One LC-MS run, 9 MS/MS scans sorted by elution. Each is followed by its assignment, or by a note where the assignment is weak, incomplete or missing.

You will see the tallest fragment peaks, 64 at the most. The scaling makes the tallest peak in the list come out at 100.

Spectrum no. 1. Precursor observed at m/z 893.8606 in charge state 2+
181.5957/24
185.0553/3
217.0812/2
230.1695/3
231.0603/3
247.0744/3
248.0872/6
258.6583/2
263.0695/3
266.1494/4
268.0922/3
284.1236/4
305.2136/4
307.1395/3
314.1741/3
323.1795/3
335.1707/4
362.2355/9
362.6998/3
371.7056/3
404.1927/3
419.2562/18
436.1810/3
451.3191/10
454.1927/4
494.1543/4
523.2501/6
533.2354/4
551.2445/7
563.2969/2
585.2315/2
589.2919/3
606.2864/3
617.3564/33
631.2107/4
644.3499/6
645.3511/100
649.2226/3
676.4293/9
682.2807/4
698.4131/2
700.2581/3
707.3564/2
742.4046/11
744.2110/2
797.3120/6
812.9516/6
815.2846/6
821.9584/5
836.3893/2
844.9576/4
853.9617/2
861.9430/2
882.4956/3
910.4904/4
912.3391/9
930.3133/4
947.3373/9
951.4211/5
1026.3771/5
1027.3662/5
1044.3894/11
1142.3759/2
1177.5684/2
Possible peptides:
#1 [TMTpro]-GGPEPPAS[Phospho]SEMDDN | 55%
#2 [TMTpro]-GGPEPPASS[Phospho]EMDDN | 40%
The peaks do not settle the modification site.
Assignments (first sequence): 217.0812 int. SE; 231.0603 y(2)-NH3+; 247.0744 int. MD; 248.0872 y(2)+; 266.1494 int. PPA; 284.1236 int. GPE; 305.2136 tag ion; 362.2355 b(1)+; 419.2562 b(2)+; 494.1543 y(4)+; 617.3564 a(4)+; 645.3511 b(4)+; 649.2226 int. PPAS[Phospho]SE; 742.4046 b(5)+; 882.4956 a(7)+; 910.4904 b(7)+; 947.3373 y(9)-H3PO4+; 1044.3894 y(10)-H3PO4+; 1142.3759 y(10)+

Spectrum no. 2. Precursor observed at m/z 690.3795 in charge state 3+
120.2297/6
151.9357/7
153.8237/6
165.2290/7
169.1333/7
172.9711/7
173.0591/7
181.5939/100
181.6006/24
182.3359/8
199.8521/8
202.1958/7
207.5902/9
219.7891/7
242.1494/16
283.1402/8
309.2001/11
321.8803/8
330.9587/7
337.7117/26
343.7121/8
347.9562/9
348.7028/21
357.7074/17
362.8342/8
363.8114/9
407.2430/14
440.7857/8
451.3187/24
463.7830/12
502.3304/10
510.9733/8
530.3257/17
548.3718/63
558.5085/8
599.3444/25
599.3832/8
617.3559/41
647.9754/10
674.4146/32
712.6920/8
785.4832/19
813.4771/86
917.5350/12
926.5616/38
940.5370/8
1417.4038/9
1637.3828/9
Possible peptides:
#1 [TMTpro]-PQSPVIQATAGS[Phospho]PK[TMTpro] | 99%
Chemical formula: C76[13C]14H152N19[15N]4O29P
Residues whose order the peaks leave open: P1-Q2, P4-V5, Q7-S12
Assignments: 242.1494 int. IQ; 309.2001 y(3)-H3PO4++; 337.7117 y(4)-H3PO4++; 451.3187 y(1)+; 502.3304 a(2)+; 530.3257 b(2)+; 548.3718 y(2)+; 599.3444 b(3)-H2O+; 617.3559 b(3)+; 674.4146 y(4)-H3PO4+; 785.4832 a(5)+; 813.4771 b(5)+; 917.5350 y(7)-H3PO4+; 926.5616 b(6)+

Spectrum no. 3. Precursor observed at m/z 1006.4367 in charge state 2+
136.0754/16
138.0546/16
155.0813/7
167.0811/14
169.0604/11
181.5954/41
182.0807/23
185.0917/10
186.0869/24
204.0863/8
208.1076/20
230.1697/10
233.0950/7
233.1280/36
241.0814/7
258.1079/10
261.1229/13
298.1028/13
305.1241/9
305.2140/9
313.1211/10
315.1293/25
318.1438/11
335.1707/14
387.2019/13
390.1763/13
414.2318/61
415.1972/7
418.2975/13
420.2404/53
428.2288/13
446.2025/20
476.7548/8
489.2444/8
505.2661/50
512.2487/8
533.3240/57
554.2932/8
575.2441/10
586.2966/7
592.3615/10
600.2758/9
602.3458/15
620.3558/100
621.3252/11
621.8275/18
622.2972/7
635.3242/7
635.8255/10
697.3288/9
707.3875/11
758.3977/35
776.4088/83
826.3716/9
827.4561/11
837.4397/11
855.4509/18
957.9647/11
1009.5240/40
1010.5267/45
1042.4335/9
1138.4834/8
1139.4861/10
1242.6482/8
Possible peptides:
#1 [TMTpro]-DLSSS[Phospho]PPGPYGQEMY | 98%
Chemical formula: C79[13C]7H128N17[15N]2O32PS
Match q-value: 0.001
Residues whose order the peaks leave open: P6-E13
Assignments: 136.0754 immonium Y; 182.0807 y(1)+; 305.2140 tag ion; 313.1211 y(2)+; 315.1293 int. GQE; 318.1438 int. GPY; 415.1972 int. PGPY; 420.2404 b(1)+; 446.2025 int. PYGQ; 512.2487 int. PPGPY; 533.3240 b(2)+; 575.2441 int. PYGQE; 592.3615 a(3)+; 600.2758 int. PGPYGQ; 602.3458 b(3)-H2O+; 620.3558 b(3)+; 707.3875 b(4)+; 776.4088 b(5)-H3PO4+; 1138.4834 y(10)+; 1139.4861 y(10)+ isotope

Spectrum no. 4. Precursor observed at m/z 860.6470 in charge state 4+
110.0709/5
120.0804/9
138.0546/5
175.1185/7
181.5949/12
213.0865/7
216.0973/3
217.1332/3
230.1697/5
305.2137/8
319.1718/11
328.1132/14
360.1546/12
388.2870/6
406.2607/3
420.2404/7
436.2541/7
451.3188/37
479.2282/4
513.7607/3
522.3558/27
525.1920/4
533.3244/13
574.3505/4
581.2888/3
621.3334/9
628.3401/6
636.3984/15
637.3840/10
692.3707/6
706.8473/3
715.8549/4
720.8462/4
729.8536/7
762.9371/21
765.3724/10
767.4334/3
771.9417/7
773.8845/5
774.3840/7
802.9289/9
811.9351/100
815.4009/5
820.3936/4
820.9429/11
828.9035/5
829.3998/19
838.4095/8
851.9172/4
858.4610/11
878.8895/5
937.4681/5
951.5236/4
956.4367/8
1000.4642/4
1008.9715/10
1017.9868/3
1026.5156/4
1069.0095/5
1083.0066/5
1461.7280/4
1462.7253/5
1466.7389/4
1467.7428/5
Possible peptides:
#1 [TMTpro]-MGQAGSTISN[Deamidated]SHAQPFDFPDDS[Phospho]QNAK[TMTpro] | 30%
#2 [TMTpro]-MGQAGSTISNSHAQPFDFPDDS[Phospho]QN[Deamidated]AK[TMTpro] | 25%
#3 [TMTpro]-MGQAGSTISNSHAQ[Deamidated]PFDFPDDS[Phospho]QNAK[TMTpro] | 15%
#4 [TMTpro]-MGQAGSTISNSHAQPFDFPDDS[Phospho]Q[Deamidated]NAK[TMTpro] | 10%
Assignments (first sequence): 110.0709 immonium H; 120.0804 immonium F; 216.0973 int. AGS; 305.2137 tag ion; 328.1132 int. PDD; 360.1546 int. PFD; 436.2541 b(1)+; 451.3188 y(1)+; 522.3558 y(2)+; 621.3334 b(3)+; 636.3984 y(3)+; 692.3707 b(4)+; 729.8536 b(12)-H2O++; 765.3724 b(13)-H2O++; 829.3998 b(14)-H2O++; 838.4095 b(14)++; 937.4681 b(7)+; 1008.9715 b(17)-H2O++; 1083.0066 b(18)-NH3++

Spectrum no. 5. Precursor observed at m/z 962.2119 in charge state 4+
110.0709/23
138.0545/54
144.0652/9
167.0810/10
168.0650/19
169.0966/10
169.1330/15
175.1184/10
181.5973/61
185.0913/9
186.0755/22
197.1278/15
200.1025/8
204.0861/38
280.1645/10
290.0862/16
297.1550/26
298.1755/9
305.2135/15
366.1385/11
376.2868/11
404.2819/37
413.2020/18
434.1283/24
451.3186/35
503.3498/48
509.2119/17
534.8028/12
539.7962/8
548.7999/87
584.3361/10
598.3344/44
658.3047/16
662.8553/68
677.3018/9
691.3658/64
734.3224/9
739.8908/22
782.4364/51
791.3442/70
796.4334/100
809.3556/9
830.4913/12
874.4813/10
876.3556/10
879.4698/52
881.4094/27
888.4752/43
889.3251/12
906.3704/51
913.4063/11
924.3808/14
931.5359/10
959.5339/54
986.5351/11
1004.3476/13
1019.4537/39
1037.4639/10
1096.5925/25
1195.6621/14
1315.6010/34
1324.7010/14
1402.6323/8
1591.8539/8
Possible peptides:
#1 [TMTpro]-VVPTEEHVEGPLPSPVTNGTSPAQLN[Deamidated]GGS[Phospho]VC[Carbamidomethyl]SSR selected as M+1 | 90%
Chemical formula: C153[13C]7H260N43[15N]2O60PS
Residues whose order the peaks leave open: P3-E5, P13-S14, P15-V16, T17-L25, G27-V30, C31-S33
Assignments: 110.0709 immonium H; 167.0810 int. PS-H2O; 169.0966 int. PA; 169.1330 int. VP-CO; 175.1184 y(1)+; 185.0913 int. PS; 197.1278 int. VP; 200.1025 int. AQ; 280.1645 int. VPT-H2O; 297.1550 int. PAQ; 298.1755 int. VPT; 305.2135 tag ion; 376.2868 a(1)+; 404.2819 b(1)+; 503.3498 b(2)+; 509.2119 y(4)+; 539.7962 b(7)-H2O++; 548.7999 b(7)++; 598.3344 b(8)++; 658.3047 y(13)-H3PO4++; 662.8553 b(9)++; 677.3018 y(6)-H3PO4+; 691.3658 b(10)++; 734.3224 y(7)-H3PO4+; 739.8908 b(11)++; 791.3442 y(8)-H3PO4+; 796.4334 b(12)++; 830.4913 b(5)+; 879.4698 b(14)-H2O++; 888.4752 b(14)++; 889.3251 y(8)+; 906.3704 y(9)-H3PO4+; 931.5359 a(6)+; 959.5339 b(6)+; 986.5351 b(16)++; 1004.3476 y(9)+; 1019.4537 y(10)-H3PO4+; 1096.5925 b(7)+; 1195.6621 b(8)+; 1315.6010 y(13)-H3PO4+; 1324.7010 b(9)+; 1402.6323 y(14)-H3PO4+; 1591.8539 b(12)+

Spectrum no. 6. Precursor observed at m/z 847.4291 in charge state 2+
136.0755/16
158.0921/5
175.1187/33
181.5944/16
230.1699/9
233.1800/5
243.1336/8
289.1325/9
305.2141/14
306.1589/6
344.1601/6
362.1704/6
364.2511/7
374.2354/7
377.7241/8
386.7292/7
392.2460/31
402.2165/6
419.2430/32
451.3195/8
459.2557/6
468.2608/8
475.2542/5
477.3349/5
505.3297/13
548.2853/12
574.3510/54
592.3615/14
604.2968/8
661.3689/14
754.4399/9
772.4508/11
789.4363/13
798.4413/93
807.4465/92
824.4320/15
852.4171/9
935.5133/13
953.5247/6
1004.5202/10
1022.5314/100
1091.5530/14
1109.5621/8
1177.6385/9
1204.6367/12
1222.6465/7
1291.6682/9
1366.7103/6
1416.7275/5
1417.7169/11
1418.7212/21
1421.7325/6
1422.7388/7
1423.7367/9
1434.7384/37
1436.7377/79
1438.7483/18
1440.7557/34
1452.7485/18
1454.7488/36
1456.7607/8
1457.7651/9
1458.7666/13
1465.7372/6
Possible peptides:
#1 [TMTpro]-SLS[Phospho]PTYIELMR | 98%
Chemical formula: C66[13C]7H122N15[15N]2O24PS
Residues whose order the peaks leave open: P4-T5
Assignments: 136.0755 immonium Y; 158.0921 y(1)-NH3+; 175.1187 y(1)+; 243.1336 int. IE; 289.1325 y(2)-NH3+; 305.2141 tag ion; 306.1589 y(2)+; 344.1601 int. PTY-H2O; 362.1704 int. PTY; 364.2511 a(1)+; 392.2460 b(1)+; 402.2165 y(3)-NH3+; 419.2430 y(3)+; 475.2542 int. PTYI; 477.3349 a(2)+; 505.3297 b(2)+; 548.2853 y(4)+; 574.3510 b(3)-H3PO4+; 604.2968 int. PTYIE; 661.3689 y(5)+; 772.4508 b(5)-H3PO4+; 798.4413 prec-H3PO4++; 824.4320 y(6)+; 852.4171 b(5)-H2O+; 935.5133 b(6)-H3PO4+; 1004.5202 y(8)-H2O+; 1022.5314 y(8)+; 1091.5530 y(9)-H3PO4+; 1177.6385 b(8)-H3PO4+; 1204.6367 y(10)-H3PO4+

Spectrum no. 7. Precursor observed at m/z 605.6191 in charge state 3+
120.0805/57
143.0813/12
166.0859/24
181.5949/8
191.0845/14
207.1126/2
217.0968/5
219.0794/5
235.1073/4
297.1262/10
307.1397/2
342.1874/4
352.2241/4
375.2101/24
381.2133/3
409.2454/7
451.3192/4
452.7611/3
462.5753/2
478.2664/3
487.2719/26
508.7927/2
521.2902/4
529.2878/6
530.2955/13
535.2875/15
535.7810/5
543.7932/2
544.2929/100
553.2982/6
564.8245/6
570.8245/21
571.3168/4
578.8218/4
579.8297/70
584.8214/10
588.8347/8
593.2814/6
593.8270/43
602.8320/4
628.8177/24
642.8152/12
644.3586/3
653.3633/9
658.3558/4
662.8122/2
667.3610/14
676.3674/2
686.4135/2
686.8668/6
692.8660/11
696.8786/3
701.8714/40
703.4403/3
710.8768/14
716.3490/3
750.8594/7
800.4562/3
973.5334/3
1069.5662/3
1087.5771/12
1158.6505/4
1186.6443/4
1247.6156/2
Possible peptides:
#1 [TMTpro]-RIEGGSS[Phospho]NVFSMF | 85%
#2 [TMTpro]-RIEGGS[Phospho]SNVFSMF | 15%
The peaks do not settle the modification site.
Chemical formula: C70[13C]7H121N18[15N]2O26PS
Residues whose order the peaks leave open: R1-E3, S7-N8
Assignments (first sequence): 120.0805 immonium F; 166.0859 y(1)+; 191.0845 int. SM-CO; 207.1126 int. FS-CO; 217.0968 int. FS-H2O; 219.0794 int. SM; 235.1073 int. FS; 297.1262 y(2)+; 352.2241 b(3)++; 409.2454 b(5)++; 452.7611 b(6)++; 487.2719 b(7)-H3PO4++; 544.2929 b(8)-H3PO4++; 593.2814 b(8)++; 593.8270 b(9)-H3PO4++; 642.8152 b(9)++; 667.3610 b(10)-H3PO4++; 686.4135 b(3)-NH3+; 703.4403 b(3)+; 710.8768 b(11)-H3PO4++; 716.3490 b(10)++; 750.8594 b(11)-H2O++; 800.4562 b(5)-NH3+; 973.5334 b(7)-H3PO4+; 1087.5771 b(8)-H3PO4+; 1186.6443 b(9)-H3PO4+

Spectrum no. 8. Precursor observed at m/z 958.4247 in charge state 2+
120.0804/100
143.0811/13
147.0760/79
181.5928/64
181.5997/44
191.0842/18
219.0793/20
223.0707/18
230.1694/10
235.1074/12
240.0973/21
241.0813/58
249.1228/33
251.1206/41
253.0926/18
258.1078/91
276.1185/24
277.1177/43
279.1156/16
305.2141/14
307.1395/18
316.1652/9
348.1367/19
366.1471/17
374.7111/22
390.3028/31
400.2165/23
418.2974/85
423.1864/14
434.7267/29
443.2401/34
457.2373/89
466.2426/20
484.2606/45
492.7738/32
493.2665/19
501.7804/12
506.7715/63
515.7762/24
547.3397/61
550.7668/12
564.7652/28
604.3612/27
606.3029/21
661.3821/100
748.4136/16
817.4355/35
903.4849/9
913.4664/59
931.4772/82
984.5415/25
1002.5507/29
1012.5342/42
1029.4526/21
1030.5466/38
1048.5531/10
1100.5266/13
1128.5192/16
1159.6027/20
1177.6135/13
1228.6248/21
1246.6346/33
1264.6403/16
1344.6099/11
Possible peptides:
#1 [TMTpro]-IEGGSS[Phospho]NVFSMFEQ | 98%
Chemical formula: C74[13C]7H124N17[15N]2O30PS
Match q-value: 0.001
Residues whose order the peaks leave open: S6-N7, F9-M11
Assignments: 120.0804 immonium F; 147.0760 y(1)+; 191.0842 int. SM-CO; 219.0793 int. SM; 235.1074 int. FS; 249.1228 int. FE-CO; 251.1206 int. MF-CO; 258.1078 y(2)-H2O+; 276.1185 y(2)+; 277.1177 int. FE; 279.1156 int. MF; 305.2141 tag ion; 348.1367 int. FSM-H2O; 366.1471 int. FSM; 390.3028 a(1)+; 418.2974 b(1)+; 423.1864 y(3)+; 547.3397 b(2)+; 604.3612 b(3)+; 661.3821 b(4)+; 748.4136 b(5)+; 817.4355 b(6)-H3PO4+; 931.4772 b(7)-H3PO4+; 1029.4526 b(7)+; 1030.5466 b(8)-H3PO4+; 1100.5266 a(8)+; 1128.5192 b(8)+; 1177.6135 b(9)-H3PO4+; 1264.6403 b(10)-H3PO4+; 1344.6099 b(10)-H2O+

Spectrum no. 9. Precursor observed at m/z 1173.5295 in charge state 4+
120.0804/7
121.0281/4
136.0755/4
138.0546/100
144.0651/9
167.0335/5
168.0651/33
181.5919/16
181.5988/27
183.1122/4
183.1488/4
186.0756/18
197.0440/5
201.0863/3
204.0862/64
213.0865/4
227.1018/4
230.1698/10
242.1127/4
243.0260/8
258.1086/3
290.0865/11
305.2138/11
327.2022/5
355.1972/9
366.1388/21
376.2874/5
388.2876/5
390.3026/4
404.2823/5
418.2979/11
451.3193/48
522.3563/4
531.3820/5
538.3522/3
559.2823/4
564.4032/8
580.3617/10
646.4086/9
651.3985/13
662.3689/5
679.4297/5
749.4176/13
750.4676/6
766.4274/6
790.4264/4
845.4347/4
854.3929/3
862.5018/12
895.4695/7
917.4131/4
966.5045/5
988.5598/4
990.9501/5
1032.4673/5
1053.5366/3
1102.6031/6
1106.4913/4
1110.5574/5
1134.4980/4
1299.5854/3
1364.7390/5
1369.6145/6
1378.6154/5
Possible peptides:
#1 [TMTpro]-LEDQMQEDREEGS[Phospho]FTEGLSEASLPSGLMEGSAEDAEK[TMTpro] selected as M+1 | 85%
Chemical formula: C179[13C]14H308N45[15N]4O79PS2
Residues whose order the peaks leave open: E2-D3, M5-E11, G12-E29
Assignments: 120.0804 immonium F; 242.1127 int. PSG; 305.2138 tag ion; 355.1972 int. LPSG; 390.3026 a(1)+; 418.2979 b(1)+; 451.3193 y(1)+; 580.3617 y(2)+; 651.3985 y(3)+; 662.3689 b(3)+; 766.4274 y(4)+; 790.4264 b(4)+; 854.3929 b(11)++; 895.4695 y(5)+; 917.4131 b(13)-H3PO4++; 966.5045 y(6)+; 990.9501 b(14)-H3PO4++; 1053.5366 y(7)+; 1110.5574 y(8)+; 1134.4980 b(17)-H3PO4++

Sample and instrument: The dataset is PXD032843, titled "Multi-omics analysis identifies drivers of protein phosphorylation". Taxonomy: Mus musculus. Sample details: strain: Collaborative Cross strains (mixed in multiplex); material: heart; treatment: fasted 6 hours; extract: Fe-NTA phosphopeptide enrichment; multiplexed samples: male and female mice of 58 Collaborative Cross strains plus pooled reference. Proteins were subjected to digestion with trypsin. MS2 fragmentation method: HCD.